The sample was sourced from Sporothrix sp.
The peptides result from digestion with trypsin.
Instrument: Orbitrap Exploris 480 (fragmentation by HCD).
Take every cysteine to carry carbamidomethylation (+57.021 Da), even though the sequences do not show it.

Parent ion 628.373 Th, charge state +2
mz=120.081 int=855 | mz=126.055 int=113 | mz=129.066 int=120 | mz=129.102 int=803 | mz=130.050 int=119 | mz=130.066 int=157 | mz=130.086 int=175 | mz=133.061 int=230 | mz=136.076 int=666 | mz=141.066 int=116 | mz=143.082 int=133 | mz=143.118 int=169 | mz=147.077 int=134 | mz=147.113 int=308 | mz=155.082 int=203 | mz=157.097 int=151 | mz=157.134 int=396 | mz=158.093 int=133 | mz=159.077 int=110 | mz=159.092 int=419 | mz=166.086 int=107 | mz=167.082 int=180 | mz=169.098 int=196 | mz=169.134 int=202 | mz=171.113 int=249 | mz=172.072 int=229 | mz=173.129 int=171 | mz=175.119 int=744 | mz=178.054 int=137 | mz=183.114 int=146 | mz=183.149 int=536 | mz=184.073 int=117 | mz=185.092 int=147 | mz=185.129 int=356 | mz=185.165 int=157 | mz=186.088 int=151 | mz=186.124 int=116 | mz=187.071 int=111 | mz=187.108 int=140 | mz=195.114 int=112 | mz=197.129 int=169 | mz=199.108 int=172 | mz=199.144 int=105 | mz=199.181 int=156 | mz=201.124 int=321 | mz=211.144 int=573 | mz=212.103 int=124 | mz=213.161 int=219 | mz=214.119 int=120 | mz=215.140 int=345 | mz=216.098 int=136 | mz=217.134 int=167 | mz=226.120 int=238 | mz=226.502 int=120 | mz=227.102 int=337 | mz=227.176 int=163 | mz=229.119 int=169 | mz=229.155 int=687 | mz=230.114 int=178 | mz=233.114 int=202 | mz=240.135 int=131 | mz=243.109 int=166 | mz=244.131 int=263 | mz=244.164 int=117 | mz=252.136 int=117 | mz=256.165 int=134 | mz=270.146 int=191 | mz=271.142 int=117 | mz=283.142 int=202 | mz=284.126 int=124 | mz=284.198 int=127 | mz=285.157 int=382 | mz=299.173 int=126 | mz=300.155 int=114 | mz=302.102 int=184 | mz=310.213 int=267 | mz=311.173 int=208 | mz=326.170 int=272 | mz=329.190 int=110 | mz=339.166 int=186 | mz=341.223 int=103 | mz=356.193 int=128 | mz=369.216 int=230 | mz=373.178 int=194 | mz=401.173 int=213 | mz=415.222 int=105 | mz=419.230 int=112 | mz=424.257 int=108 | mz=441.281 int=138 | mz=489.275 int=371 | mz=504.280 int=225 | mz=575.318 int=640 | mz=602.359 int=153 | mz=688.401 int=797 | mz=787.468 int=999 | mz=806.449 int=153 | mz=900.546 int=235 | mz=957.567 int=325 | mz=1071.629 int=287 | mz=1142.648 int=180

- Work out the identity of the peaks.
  {"175.119": "y1 +R", "504.280": "y4 +LTD", "575.318": "y5 +A", "688.401": "y6 +L", "787.468": "y7 +V", "900.546": "y8 +L", "957.567": "y9 +G", "1071.629": "y10 +N", "1142.648": "y11 +A", "185.129": "b2 +LA", "299.173": "b3 +N", "356.193": "b4 +G", "158.093": "y1-NH3", "373.178": "y3-H2O", "339.166": "b4-NH3", "157.134": "a2", "243.109": "ANG internal", "284.198": "VLA internal", "285.157": "NGL internal"}

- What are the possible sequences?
  LANGLVLALTDR [secure, 99%]

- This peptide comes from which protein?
  U3 small nucleolar RNA-associated protein 10 (UTP10, A0ABP0BMJ0, Sporothrix eucalyptigena), residues 353 to 364 (other genes whose proteins hold it: 1).